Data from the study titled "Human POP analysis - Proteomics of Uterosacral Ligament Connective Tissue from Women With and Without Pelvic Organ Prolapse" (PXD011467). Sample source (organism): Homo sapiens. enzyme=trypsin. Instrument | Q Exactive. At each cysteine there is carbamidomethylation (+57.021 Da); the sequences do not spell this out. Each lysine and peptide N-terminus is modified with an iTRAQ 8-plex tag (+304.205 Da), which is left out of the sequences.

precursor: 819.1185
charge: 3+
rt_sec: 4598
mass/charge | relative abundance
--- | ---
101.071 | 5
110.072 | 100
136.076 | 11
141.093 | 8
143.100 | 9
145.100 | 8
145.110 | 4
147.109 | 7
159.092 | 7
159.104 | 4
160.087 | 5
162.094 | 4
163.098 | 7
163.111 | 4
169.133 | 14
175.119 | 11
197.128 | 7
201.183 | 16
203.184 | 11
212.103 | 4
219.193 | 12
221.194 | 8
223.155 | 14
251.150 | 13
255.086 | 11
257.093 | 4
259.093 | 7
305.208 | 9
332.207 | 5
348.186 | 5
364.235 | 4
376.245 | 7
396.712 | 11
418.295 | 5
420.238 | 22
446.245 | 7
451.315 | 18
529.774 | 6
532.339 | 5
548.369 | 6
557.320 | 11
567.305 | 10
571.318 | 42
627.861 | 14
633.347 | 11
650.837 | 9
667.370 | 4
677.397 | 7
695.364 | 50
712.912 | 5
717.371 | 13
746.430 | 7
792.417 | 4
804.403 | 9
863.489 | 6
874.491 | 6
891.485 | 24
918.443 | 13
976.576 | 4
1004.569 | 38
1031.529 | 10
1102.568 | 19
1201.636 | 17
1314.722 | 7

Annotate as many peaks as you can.
175.119 [y1 +R], 717.371 [y7], 804.403 [y8 +S], 918.443 [y9 +N], 1031.529 [y10 +L], 1102.568 [y11 +A], 1201.636 [y12 +V], 1314.722 [y13 +L], 420.238 [b1 +D], 567.305 [b2 +F], 695.364 [b3 +Q], 792.417 [b4 +P], 891.485 [b5 +V], 1004.569 [b6 +L], 571.318 [b7(2+) +H], 627.861 [b8(2+) +L], 677.397 [b9(2+) +V], 712.912 [b10(2+) +A], 667.370 [a3], 863.489 [a5], 976.576 [a6], 169.133 [int. PV-28], 197.128 [int. PV], 223.155 [int. LH-28], 251.150 [int. LH], 364.235 [int. LHL], 101.071 [immonium Q], 110.072 [immonium H]

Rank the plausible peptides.
#1 DFQPVLHLVALNSPLSGGMR, very strong

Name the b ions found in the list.
b1, b2, b3, b4, b5, b6, b7, b8, b9 and b10.

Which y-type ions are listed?
y1, y7, y8, y9, y10, y11, y12 and y13.

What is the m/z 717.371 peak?
Peak m/z 717.371 -> y7: the last 7 residues (PLSGGMR), charge 1+.